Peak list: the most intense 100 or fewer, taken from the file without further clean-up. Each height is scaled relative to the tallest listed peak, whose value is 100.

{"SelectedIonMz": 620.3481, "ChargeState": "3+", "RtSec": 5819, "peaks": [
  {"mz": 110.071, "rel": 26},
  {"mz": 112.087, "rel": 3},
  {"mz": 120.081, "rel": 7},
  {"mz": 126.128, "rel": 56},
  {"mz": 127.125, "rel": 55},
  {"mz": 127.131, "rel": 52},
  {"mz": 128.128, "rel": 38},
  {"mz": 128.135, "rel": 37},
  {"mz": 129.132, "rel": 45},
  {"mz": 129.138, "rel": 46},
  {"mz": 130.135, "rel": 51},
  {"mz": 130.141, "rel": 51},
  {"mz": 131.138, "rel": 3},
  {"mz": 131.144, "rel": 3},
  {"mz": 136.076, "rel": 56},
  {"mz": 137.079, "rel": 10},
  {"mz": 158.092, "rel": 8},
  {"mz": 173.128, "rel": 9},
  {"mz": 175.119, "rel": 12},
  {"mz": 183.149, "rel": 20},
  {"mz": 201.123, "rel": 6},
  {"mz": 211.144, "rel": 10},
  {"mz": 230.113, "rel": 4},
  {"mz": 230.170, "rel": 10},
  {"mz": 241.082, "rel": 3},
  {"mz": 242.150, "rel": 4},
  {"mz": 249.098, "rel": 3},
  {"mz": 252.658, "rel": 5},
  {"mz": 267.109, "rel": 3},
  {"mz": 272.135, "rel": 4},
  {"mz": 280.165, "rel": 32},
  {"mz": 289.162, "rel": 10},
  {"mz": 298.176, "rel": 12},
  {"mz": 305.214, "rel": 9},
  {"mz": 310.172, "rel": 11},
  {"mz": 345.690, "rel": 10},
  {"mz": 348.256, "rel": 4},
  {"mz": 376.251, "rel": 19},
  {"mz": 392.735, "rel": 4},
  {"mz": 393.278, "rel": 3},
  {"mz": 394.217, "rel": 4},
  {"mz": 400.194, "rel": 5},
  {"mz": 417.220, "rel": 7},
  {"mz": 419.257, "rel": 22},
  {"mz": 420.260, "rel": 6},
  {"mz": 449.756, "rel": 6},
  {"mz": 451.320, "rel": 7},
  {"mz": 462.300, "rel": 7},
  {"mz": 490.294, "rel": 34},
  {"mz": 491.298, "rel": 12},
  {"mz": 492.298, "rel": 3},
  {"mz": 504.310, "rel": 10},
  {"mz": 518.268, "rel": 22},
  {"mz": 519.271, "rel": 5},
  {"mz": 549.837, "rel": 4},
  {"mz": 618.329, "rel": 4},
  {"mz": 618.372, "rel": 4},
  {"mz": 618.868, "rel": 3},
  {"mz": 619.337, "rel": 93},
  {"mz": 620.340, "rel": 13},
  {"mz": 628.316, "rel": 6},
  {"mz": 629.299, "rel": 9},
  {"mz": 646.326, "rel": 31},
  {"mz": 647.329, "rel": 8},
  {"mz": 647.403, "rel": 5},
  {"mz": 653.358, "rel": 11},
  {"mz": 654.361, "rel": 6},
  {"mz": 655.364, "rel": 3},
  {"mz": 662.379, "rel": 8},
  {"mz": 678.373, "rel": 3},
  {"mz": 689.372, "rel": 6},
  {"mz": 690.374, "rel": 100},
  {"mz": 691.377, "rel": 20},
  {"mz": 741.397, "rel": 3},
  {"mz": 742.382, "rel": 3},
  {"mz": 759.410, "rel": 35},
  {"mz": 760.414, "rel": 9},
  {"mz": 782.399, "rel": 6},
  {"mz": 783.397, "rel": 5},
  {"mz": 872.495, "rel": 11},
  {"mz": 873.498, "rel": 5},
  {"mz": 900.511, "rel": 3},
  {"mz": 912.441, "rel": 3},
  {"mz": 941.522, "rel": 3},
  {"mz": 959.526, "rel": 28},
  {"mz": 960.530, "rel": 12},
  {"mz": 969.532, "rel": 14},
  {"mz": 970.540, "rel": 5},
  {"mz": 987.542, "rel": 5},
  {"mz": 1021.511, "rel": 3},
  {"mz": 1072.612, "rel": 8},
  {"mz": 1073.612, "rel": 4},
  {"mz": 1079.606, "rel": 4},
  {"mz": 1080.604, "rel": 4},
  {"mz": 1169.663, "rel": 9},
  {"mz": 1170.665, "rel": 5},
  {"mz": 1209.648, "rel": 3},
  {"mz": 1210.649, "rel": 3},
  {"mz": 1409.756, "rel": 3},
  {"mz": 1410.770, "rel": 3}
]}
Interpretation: [TMTpro]-AQDAPLSLLQTQGGR
Estimated confidence: confident, 99%
Error: -0.5 ppm | Explained intensity: 69% | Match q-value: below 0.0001 | From protein: Nestin (NES, P48681) | Residues: 407-421 | Measured neutral mass: 1858.022 Da | Order not fixed by the main ion series: D3-A4
Explained peaks:
112.087  imm(R-NH3)
126.128  reporter ion
127.125  reporter ion
127.131  reporter ion
128.128  reporter ion
128.135  reporter ion
129.132  reporter ion
129.138  reporter ion
130.135  reporter ion
130.141  reporter ion
131.138  reporter ion
131.144  reporter ion
158.092  y1-NH3
173.128  LS-CO internal
175.119  y1
183.149  PL-CO internal
201.123  LS internal
211.144  PL internal
230.113  QT internal
242.150  LQ internal
272.135  y3-NH3
280.165  PLS-H2O internal
289.162  y3
298.176  PLS internal
305.214  whole tag
348.256  a1
376.251  b1
400.194  y4-NH3
417.220  y4
504.310  b2
518.268  y5
519.271  y5 isotope
628.316  y6-H2O
629.299  y6-NH3
646.326  y6
647.329  y6 isotope
662.379  a4
678.373  y13++
690.374  b4
691.377  b4 isotope
741.397  y7-H2O
759.410  y7
760.414  y7 isotope
872.495  y8
873.498  y8 isotope
900.511  b6
941.522  y9-H2O
959.526  y9
960.530  y9 isotope
969.532  b7-H2O
970.540  b7-H2O isotope
987.542  b7
1072.612  y10
1073.612  y10 isotope
1169.663  y11
1170.665  y11 isotope

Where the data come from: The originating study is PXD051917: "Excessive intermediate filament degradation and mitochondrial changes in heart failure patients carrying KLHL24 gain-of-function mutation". Taxonomy: Homo sapiens. The digestion used trypsin. For these measurements the instrument was Orbitrap Exploris 480 and fragmentation was done by HCD.